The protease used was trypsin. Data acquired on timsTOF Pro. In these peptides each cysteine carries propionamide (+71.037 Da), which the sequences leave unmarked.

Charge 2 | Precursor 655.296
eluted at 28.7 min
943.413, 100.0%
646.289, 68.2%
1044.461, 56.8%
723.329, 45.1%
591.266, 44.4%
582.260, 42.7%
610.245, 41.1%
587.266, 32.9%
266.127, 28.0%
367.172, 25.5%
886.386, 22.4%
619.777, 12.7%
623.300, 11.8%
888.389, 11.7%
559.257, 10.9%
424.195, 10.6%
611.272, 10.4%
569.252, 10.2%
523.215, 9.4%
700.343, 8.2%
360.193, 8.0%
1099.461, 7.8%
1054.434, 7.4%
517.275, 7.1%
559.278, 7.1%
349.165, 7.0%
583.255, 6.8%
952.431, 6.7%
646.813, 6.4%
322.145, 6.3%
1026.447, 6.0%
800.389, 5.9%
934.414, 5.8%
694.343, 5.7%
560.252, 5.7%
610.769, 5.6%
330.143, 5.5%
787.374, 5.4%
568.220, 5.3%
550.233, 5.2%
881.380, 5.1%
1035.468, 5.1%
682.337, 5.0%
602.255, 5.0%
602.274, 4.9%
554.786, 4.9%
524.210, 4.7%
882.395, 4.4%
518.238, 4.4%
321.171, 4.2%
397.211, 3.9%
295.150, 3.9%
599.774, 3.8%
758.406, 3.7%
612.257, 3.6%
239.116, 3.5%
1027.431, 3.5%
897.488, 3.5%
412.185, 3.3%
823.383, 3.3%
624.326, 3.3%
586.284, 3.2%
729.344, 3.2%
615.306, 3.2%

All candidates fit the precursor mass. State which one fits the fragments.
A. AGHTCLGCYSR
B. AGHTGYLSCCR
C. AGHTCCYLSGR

(B)
Matching b and y ions: 6 for A, 15 for B and 6 for C.

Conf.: very high
Matched peaks:
* 943.413 = y7
* 646.289 = precursor-H2O(2+)
* 1044.461 = y8
* 723.329 = y5
* 591.266 = y9(2+)
* 582.260 = y9-H2O(2+)
* 610.245 = y4
* 587.266 = b6
* 266.127 = b3
* 367.172 = b4
* 886.386 = y6
* 619.777 = y10(2+)
* 424.195 = b5
* 611.272 = y10-NH3(2+)
* 569.252 = b6-H2O
* 523.215 = y3
* 700.343 = b7
* 349.165 = y2
* 1026.447 = y8-H2O
* 610.769 = y10-H2O(2+)
* 787.374 = b8
* 682.337 = b7-H2O
* 239.116 = int(HT)
* 1027.431 = y8-NH3